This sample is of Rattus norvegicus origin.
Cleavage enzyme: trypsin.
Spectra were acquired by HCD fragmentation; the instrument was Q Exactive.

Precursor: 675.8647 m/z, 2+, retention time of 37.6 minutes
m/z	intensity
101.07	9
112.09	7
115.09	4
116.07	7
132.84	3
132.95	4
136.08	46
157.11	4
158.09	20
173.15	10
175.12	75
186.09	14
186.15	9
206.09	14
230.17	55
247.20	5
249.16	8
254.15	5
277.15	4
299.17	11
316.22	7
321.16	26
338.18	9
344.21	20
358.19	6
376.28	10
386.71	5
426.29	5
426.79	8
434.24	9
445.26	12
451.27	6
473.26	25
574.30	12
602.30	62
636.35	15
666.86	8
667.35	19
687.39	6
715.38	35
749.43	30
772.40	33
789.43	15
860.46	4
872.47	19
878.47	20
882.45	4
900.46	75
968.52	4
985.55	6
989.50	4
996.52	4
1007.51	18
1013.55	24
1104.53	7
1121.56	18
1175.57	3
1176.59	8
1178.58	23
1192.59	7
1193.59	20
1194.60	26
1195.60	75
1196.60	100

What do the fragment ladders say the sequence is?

Precursor m/z 675.8647, charge 2+, neutral mass 1349.715 Da.

y ions, from the C-terminus, starting at water plus a proton (19.018):
y1 175.12: +156.10 = R
y2 338.18: +163.06 = Y
y3 451.27: +113.09 = L/I
y5 636.35: +185.08 = a gap, perhaps A + N, or G + Q
y6 749.43: +113.08 = L/I
y7 878.47: +129.04 = E
y8 1007.51: +129.04 = E
MH+ - last y ion: 343.21 = N with the terminal +229.16

Starting from a proton (1.007), the b series reads from the N-terminus:
b1 344.21: +343.20 = N with the terminal +229.16
b2 473.26: +129.05 = E
b3 602.30: +129.04 = E
b4 715.38: +113.08 = L/I
b5 772.40: +57.02 = G
b6 900.46: +128.06 = Q
b7 1013.55: +113.09 = L/I
Last b -> MH+ - H2O (whole peptide): 319.16 = a gap, perhaps R + Y

[TMT6plex]-NEELGQLYR is the matched peptide, and its calculated mass is 1349.714 Da. Note that the steps do not separate L from I.

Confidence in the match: high, 99%
Fragment annotation:
175.12 y1+
338.18 y2+
451.27 y3+
636.35 y5+
749.43 y6+
878.47 y7+
1007.51 y8+
344.21 b1+
473.26 b2+
602.30 b3+
715.38 b4+
772.40 b5+
900.46 b6+
1013.55 b7+
157.11 y1-H2O+
158.09 y1-NH3+
321.16 y2-NH3+
434.24 y3-NH3+
860.46 y7-H2O+
989.50 y8-H2O+
882.45 b6-H2O+
996.52 b7-NH3+
316.22 a1+
445.26 a2+
574.30 a3+
687.39 a4+
872.47 a6+
985.55 a7+
666.86 parent-H2O++
667.35 parent-NH3++
186.09 internal GQ
249.16 internal LY-CO
277.15 internal LY
299.17 internal LGQ
101.07 immonium Q
112.09 immonium R-NH3
136.08 immonium Y
230.17 whole tag